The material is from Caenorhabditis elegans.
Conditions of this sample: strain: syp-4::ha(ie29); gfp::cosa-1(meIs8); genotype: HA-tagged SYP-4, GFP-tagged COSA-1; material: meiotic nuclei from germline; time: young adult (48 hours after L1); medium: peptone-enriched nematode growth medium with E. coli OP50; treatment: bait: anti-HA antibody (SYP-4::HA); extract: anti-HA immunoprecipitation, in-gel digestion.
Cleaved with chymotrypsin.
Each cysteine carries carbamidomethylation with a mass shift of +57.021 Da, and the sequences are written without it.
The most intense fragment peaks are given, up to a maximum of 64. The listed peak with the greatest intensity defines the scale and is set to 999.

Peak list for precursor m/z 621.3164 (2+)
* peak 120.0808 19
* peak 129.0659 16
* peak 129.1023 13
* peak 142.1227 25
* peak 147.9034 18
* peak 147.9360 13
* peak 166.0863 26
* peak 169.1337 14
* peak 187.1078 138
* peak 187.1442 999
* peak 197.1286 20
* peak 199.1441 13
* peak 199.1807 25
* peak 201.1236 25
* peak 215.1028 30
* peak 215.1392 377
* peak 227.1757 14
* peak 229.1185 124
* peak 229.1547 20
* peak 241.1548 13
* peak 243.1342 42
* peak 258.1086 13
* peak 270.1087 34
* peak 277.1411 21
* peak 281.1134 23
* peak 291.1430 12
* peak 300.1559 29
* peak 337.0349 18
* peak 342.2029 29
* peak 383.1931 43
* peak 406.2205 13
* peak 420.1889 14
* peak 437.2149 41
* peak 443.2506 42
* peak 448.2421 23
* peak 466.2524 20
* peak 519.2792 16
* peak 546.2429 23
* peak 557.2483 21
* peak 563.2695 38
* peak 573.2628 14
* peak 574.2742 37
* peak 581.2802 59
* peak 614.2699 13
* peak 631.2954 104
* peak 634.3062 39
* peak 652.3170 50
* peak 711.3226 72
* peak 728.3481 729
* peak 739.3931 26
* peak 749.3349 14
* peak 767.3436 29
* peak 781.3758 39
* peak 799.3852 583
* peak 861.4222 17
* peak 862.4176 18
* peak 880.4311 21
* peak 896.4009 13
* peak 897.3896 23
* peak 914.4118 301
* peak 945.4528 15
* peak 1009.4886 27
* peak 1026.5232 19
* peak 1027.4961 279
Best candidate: TIIDAPGHRDF, high, 99%
PTMs: none; Formula: C55H84N16O17; Error: -1.4 ppm; Backbone bonds with an ion: 9 of 10; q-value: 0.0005; Source protein: Elongation factor 1-alpha (eef-1A.1, P53013); Location: 88-98; Neutral mass: 1240.618 Da; Cleavage: one end was not made by the enzyme; Residues whose order the peaks leave open: T1-I2
Annotation:
* peak 120.0808 19 = F immonium
* peak 129.0659 16 = ?
* peak 129.1023 13 = ?
* peak 142.1227 25 = ?
* peak 147.9034 18 = ?
* peak 147.9360 13 = ?
* peak 166.0863 26 = y1
* peak 169.1337 14 = ?
* peak 187.1078 138 = ?
* peak 187.1442 999 = a2
* peak 197.1286 20 = b2-H2O
* peak 199.1441 13 = ?
* peak 199.1807 25 = II-CO internal
* peak 201.1236 25 = ID-CO internal
* peak 215.1028 30 = ?
* peak 215.1392 377 = b2
* peak 227.1757 14 = II internal
* peak 229.1185 124 = ID internal
* peak 229.1547 20 = ?
* peak 241.1548 13 = ?
* peak 243.1342 42 = ?
* peak 258.1086 13 = ?
* peak 270.1087 34 = ?
* peak 277.1411 21 = ?
* peak 281.1134 23 = y2
* peak 291.1430 12 = ?
* peak 300.1559 29 = IDA internal
* peak 337.0349 18 = ?
* peak 342.2029 29 = IID internal
* peak 383.1931 43 = ?
* peak 406.2205 13 = ?
* peak 420.1889 14 = y3-NH3
* peak 437.2149 41 = y3
* peak 443.2506 42 = b4
* peak 448.2421 23 = PGHR internal
* peak 466.2524 20 = ?
* peak 519.2792 16 = ?
* peak 546.2429 23 = ?
* peak 557.2483 21 = y4-NH3
* peak 563.2695 38 = PGHRD internal
* peak 573.2628 14 = ?
* peak 574.2742 37 = y4
* peak 581.2802 59 = ?
* peak 614.2699 13 = y5-NH3
* peak 631.2954 104 = y5
* peak 634.3062 39 = ?
* peak 652.3170 50 = ?
* peak 711.3226 72 = y6-NH3
* peak 728.3481 729 = y6
* peak 739.3931 26 = ?
* peak 749.3349 14 = ?
* peak 767.3436 29 = ?
* peak 781.3758 39 = y7-H2O
* peak 799.3852 583 = y7
* peak 861.4222 17 = ?
* peak 862.4176 18 = ?
* peak 880.4311 21 = ?
* peak 896.4009 13 = y8-H2O
* peak 897.3896 23 = y8-NH3
* peak 914.4118 301 = y8
* peak 945.4528 15 = ?
* peak 1009.4886 27 = y9-H2O
* peak 1026.5232 19 = ?
* peak 1027.4961 279 = y9